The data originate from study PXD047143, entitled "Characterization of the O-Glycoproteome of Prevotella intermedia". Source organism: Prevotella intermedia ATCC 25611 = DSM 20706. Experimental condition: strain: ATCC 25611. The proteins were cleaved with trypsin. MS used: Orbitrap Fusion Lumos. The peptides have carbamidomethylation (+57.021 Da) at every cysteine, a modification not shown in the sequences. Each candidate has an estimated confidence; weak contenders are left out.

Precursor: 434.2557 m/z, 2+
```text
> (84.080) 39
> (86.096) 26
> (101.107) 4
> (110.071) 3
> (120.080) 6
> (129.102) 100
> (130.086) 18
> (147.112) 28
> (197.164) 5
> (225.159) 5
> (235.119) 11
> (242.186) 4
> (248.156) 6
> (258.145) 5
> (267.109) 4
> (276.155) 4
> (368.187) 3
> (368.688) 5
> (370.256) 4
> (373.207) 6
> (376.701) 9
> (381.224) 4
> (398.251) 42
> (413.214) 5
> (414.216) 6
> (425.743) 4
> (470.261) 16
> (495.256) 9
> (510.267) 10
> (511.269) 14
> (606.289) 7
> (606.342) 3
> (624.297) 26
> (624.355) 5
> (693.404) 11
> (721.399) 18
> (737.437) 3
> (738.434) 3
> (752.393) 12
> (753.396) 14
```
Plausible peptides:
  RLQPPEK (0.98)
Modified residues: none
Formula: C38H66N12O11
Calculated monoisotopic mass: 866.4974 Da
Precursor error: -0.6 ppm
Bond coverage: 4 of 6
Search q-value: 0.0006
Residues whose order the peaks leave open: R1-Q3
Fragment assignments:
84.080 → Imm-K-NH3
86.096 → Imm-L/I
101.107 → Imm-K
129.102 → y1-H2O
130.086 → y1-NH3
147.112 → y1
248.156 → b4++
258.145 → y2-H2O
276.155 → y2
370.256 → a3
373.207 → y3
381.224 → b3-NH3
398.251 → b3
425.743 → p-NH3++
470.261 → y4
693.404 → a6
721.399 → b6